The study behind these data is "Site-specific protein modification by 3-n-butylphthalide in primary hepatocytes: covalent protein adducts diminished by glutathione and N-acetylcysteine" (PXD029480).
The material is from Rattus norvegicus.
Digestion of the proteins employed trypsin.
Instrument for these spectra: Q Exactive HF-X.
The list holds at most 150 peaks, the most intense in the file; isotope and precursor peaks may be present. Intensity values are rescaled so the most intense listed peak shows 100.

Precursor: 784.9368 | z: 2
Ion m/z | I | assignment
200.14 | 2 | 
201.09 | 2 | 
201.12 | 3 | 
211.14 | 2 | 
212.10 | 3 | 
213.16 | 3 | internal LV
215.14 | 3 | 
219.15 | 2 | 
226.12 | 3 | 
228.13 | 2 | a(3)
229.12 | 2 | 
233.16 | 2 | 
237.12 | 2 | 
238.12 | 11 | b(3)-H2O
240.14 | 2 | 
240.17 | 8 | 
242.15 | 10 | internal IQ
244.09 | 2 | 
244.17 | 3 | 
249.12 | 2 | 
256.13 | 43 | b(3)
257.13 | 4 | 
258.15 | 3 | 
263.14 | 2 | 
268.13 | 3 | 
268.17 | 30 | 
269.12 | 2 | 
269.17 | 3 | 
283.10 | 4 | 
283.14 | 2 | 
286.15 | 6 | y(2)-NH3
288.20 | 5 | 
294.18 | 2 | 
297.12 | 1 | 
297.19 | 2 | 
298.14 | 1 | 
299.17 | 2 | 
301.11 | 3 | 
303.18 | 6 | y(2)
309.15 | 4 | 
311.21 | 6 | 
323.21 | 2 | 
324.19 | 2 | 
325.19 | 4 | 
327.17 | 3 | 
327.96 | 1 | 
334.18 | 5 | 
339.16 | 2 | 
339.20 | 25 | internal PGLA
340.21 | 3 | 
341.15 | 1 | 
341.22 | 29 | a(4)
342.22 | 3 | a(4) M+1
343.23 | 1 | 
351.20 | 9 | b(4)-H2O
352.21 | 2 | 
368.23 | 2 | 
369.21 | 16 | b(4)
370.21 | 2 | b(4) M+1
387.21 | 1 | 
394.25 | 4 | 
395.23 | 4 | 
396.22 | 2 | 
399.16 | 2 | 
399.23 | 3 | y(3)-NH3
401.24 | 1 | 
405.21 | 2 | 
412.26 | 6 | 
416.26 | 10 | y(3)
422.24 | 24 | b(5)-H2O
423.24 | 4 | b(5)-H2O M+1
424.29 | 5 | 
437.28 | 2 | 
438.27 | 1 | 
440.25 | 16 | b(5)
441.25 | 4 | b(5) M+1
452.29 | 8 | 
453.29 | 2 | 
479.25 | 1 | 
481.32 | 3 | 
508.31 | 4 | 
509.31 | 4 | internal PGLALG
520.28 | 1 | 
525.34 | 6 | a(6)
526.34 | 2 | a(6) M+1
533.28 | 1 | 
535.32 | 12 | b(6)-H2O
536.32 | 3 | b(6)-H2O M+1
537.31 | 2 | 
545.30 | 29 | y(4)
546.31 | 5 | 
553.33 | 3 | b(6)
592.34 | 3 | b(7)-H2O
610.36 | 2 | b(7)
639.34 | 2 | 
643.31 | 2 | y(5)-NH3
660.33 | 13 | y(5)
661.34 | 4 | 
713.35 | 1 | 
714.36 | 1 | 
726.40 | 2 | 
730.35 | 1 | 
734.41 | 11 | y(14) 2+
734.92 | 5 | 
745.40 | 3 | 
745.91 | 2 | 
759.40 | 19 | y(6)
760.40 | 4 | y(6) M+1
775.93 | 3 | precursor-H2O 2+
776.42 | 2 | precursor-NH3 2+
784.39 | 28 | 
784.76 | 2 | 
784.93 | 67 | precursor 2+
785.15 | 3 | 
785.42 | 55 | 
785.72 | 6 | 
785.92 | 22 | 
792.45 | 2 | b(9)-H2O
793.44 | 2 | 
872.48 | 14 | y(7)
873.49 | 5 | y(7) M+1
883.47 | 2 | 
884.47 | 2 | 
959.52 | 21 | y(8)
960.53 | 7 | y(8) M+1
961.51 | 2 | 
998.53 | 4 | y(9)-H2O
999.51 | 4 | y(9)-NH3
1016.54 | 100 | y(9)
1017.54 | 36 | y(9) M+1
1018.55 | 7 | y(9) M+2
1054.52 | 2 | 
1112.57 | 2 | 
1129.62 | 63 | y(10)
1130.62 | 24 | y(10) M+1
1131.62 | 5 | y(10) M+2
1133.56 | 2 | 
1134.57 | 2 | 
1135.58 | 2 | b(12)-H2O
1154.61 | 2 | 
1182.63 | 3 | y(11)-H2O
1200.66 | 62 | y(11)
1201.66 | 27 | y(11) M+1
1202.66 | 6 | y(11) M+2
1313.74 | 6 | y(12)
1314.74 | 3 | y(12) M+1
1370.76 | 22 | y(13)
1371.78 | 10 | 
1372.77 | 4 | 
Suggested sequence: TPGLALGSLVDEIQR, 0.99
PTMs: none
Theoretical neutral mass: 1567.8570 Da
Error: +1.3 ppm
Explained intensity: 69%
Cleavages seen: 13 of 14
From protein: Peroxisomal bifunctional enzyme (Ehhadh, P07896)
Protein positions: 70-84
Observed mass: 1567.859 Da
Specificity: one end was not made by the enzyme
Stretches of unproven order: Q14-R15